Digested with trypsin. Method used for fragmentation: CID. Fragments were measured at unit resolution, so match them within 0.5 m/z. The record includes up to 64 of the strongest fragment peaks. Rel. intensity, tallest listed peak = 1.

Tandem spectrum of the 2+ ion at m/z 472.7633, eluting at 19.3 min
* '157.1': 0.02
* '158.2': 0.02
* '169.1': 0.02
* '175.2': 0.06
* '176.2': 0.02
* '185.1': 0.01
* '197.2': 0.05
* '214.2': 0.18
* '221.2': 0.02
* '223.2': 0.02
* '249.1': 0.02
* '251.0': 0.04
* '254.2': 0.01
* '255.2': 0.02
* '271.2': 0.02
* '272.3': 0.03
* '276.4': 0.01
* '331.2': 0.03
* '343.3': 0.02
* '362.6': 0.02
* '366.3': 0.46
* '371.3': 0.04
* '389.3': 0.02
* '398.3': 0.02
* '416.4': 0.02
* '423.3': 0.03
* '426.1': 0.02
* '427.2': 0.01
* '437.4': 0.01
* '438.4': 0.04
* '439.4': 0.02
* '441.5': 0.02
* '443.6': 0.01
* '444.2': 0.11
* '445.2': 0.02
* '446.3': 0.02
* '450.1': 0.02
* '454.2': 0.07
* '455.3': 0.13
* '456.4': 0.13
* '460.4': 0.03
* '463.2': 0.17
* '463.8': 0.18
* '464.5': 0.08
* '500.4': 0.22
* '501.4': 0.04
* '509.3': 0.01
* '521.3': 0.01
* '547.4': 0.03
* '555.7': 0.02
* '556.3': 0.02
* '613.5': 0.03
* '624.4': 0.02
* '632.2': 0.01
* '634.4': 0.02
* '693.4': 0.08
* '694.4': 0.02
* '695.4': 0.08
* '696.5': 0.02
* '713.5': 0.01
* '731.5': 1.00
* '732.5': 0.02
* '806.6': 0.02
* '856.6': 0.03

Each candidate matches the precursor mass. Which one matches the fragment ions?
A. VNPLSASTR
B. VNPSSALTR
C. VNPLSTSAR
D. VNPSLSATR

B.

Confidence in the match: 0.99
Fragment matches: y1 = 175.2 | y4 = 460.4 | y5 = 547.4 | y6 = 634.4 | y7 = 731.5 | y7++ = 366.3 | y8++ = 423.3 | b2 = 214.2 | b4 = 398.3 | b6 = 556.3 | y3-H2O = 371.3 | b2-NH3 = 197.2 | p-H2O++ = 463.8 | y7 13C = 732.5